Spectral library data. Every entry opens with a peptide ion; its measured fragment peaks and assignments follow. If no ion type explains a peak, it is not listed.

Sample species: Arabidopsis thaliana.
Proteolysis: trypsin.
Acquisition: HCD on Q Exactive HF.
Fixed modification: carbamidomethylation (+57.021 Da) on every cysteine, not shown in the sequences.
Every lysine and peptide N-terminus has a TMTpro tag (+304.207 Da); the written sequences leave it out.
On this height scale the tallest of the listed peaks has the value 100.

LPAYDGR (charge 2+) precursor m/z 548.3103
112.087: 8 <Imm-R-NH3>,
136.076: 21 <Imm-Y>,
141.102: 5 <int PA-CO>,
157.109: 3 <y1-H2O>,
158.093: 14 <y1-NH3>,
169.097: 14 <int PA>,
175.119: 27 <y1>,
215.114: 10 <y2-NH3>,
232.141: 100 <y2>,
279.098: 3 <int YD>,
305.214: 41 <tag ion>,
330.141: 4 <y3-NH3>,
332.161: 8 <int PAY>,
347.167: 3 <y3>,
390.304: 24 <a1>,
418.299: 45 <b1>,
447.188: 14 <int PAYD>,
493.205: 3 <y4-NH3>,
586.389: 9 <b3>,
661.294: 12 <y6-NH3>,
678.321: 22 <y6>,
864.482: 3 <b5>
ID confidence: very strong

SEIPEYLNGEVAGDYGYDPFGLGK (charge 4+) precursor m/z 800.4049
102.055: 5 <Imm-E>,
120.081: 11 <Imm-F>,
136.076: 74 <Imm-Y>,
143.118: 5 <int VA-CO>,
171.113: 4 <int VA>,
173.056: 3 <int GD>,
187.072: 6 <int GE>,
193.097: 3 <int YG-CO>,
199.108: 5 <int PE-CO>,
201.123: 3 <int EV-CO>,
213.087: 4 <int DP>,
217.134: 17 <int PF-CO>,
221.092: 5 <int YG>,
227.103: 21 <int PE>,
229.118: 6 <int EV>,
244.093: 7 <int AGD>,
245.129: 8 <int PF>,
251.103: 4 <int DY-CO>,
279.098: 4 <int DY>,
286.140: 7 <int GEV>,
302.150: 12 <int PFG>,
305.214: 7 <tag ion>,
336.119: 7 <int GDY>,
390.166: 9 <int PEY>,
392.246: 5 <b1>,
417.177: 4 <int DPFG>,
451.320: 30 <y1>,
461.787: 9 <y6(2+)>,
499.183: 7 <int DYGY>,
508.342: 87 <y2>,
521.289: 34 <b2>,
606.378: 12 <a3>,
621.425: 16 <y3>,
634.373: 100 <b3>,
678.446: 36 <y4>,
825.515: 8 <y5>,
832.474: 3 <a5>,
860.468: 54 <b5>,
922.567: 27 <y6>,
995.536: 4 <a6>,
1023.531: 23 <b6>,
1037.595: 4 <y7>,
1136.615: 7 <b7>
ID confidence: very strong